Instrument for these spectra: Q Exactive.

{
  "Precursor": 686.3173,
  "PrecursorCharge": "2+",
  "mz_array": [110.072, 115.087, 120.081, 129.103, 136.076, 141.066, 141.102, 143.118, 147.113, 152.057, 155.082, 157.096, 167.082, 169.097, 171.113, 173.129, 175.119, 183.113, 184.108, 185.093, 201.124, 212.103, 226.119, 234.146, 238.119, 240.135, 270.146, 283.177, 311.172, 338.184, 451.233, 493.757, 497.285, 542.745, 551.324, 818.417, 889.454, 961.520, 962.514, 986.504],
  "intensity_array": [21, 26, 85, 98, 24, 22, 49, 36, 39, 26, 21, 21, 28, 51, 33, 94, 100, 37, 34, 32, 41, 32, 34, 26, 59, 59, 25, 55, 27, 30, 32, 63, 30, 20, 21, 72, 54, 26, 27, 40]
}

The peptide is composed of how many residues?
It has 12 residues.

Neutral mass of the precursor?
1370.620 Da, i.e. (m/z − 1.00728) × 2.

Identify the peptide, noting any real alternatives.
1. LSSPAGS(+79.97)QIFER: near certain

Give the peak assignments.
m/z 120.081: imm. F
m/z 141.102: internal PA-CO
m/z 157.096: internal SP-CO
m/z 167.082: internal SP-H2O
m/z 169.097: internal PA
m/z 173.129: a_2
m/z 175.119: y_1
m/z 183.113: b_2-H2O
m/z 185.093: internal SP
m/z 201.124: b_2
m/z 226.119: internal PAG
m/z 270.146: b_3-H2O
m/z 451.233: y_3
m/z 493.757: y_9-H3PO4 2+
m/z 542.745: y_9 2+
m/z 818.417: y_7-H3PO4
m/z 889.454: y_8-H3PO4
m/z 986.504: y_9-H3PO4

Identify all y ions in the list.
y1, y3 and y9.

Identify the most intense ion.
m/z 175.119 is identified as y_1, representing the last residue (R), charge 1+.

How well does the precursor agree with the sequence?
m/z calculated: 686.3188. Resulting error: -2.3 ppm.

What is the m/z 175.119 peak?
Assignment for m/z 175.119: y_1, i.e. the last residue (R), charge 1+.